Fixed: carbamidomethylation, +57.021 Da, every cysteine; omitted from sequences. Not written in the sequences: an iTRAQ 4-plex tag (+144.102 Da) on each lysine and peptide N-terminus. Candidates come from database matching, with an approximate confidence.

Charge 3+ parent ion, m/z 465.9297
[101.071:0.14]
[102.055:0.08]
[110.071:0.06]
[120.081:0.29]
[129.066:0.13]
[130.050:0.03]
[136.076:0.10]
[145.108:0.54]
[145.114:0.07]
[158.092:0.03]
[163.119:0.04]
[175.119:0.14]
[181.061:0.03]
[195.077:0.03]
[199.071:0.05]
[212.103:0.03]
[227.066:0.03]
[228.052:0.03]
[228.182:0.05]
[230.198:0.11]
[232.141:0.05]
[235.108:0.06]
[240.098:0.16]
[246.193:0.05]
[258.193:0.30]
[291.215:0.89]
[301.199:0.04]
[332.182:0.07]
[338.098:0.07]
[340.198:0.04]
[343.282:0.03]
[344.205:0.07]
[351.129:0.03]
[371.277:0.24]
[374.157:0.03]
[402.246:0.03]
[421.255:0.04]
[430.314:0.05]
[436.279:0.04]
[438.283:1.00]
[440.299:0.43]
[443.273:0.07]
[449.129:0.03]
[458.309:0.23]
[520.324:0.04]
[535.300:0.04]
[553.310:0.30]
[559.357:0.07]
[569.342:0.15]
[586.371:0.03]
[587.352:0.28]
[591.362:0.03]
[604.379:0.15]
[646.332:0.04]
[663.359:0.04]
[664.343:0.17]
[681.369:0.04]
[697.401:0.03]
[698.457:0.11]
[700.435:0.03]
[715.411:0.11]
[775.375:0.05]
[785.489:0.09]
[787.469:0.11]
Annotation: {"101.071": "imm. Q", "102.055": "imm. E", "120.081": "imm. F", "145.108": "intact tag", "230.198": "a1", "258.193": "b1", "291.215": "y1", "332.182": "y4-H2O^2", "343.282": "a2", "371.277": "b2", "421.255": "y2-NH3", "430.314": "a3", "438.283": "y2", "440.299": "b3-H2O", "458.309": "b3", "535.300": "y3-H2O", "553.310": "y3", "559.357": "a4", "569.342": "b4-H2O", "587.352": "b4", "663.359": "y4-H2O", "664.343": "y4-NH3", "681.369": "y4", "697.401": "b5-H2O", "715.411": "b5"}
Match: LLSEQQDFK (confidence 99%)
Molecular formula: C57[13C]6H102N14[15N]2O19
Calculated monoisotopic mass: 1394.7649 Da
Mass error: +1.7 ppm
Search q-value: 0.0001
Observed mass: 1394.767 Da
Order not fixed by the main ion series: none

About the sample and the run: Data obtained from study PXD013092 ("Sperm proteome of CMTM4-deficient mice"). Organism(s): Mus musculus. Sample details: material: sperm; itraq mix: Cmtm4 knockout and wild type. Proteins were digested with trypsin. The instrument was Q Exactive.